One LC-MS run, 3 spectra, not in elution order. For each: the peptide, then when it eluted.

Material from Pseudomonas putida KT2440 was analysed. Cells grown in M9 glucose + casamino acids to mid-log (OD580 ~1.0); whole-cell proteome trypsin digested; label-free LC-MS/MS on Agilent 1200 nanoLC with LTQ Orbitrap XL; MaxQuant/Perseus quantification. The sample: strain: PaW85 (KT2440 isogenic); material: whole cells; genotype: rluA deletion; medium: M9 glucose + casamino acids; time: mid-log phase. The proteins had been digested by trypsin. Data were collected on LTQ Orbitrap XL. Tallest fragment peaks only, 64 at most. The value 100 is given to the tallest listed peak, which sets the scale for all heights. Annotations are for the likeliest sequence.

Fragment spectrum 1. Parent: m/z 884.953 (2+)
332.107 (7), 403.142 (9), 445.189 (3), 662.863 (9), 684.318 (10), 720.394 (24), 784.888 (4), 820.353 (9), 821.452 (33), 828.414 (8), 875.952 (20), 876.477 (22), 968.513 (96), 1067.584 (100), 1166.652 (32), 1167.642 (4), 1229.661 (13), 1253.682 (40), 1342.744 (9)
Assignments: y7+ 720.394; y8+ +T 821.452; y9+ +F 968.513; y10+ +V 1067.584; y11+ +V 1166.652; y12+ +S 1253.682; y13++ +A 662.863; y15++ +ED 784.888; y16++ +S 828.414; b4+ 445.189; b7-H2O+ 684.318; precursor-H2O++ 875.952; SED internal 332.107; SEDA internal 403.142
Likeliest peptide: LSEDASVVFTSSSVGRK (99%)
tR = 109.2 min

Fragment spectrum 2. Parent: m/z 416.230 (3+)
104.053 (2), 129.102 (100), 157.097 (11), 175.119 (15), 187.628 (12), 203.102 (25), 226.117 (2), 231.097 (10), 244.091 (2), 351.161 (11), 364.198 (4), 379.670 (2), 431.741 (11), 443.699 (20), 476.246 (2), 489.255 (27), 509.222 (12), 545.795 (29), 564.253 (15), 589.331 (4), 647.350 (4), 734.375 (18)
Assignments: y1+ +R 175.119; y3++ +AK 187.628; y6+ +SAD 647.350; y7+ +S 734.375; y8++ +K 431.741; y9++ +D 489.255; y10++ +L 545.795; y10+++ 364.198; b2+ +GV 157.097; a2+ 129.102
Likeliest peptide: GVLDKSSADAKR (99%)
tR = 34.3 min

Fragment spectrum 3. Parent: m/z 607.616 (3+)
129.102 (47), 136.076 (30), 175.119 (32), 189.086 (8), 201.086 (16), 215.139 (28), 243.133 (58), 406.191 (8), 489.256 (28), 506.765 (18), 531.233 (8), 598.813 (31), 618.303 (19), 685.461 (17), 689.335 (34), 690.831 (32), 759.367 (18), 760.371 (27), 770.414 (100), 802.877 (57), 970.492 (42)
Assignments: y1+ +R 175.119; y3+ +WQ 489.256; y4+ +E 618.303; y5+ +A 689.335; y6+ +A 760.371; y11++ 690.831; y12++ +H 759.367; y13++ +S 802.877; b7++ 406.191; b9++ +YS 531.233; a2+ 189.086; AE internal 201.086; imm. Y 136.076
Likeliest peptide: DTSHVRDYSAAEWQR (99%)
tR = 80.7 min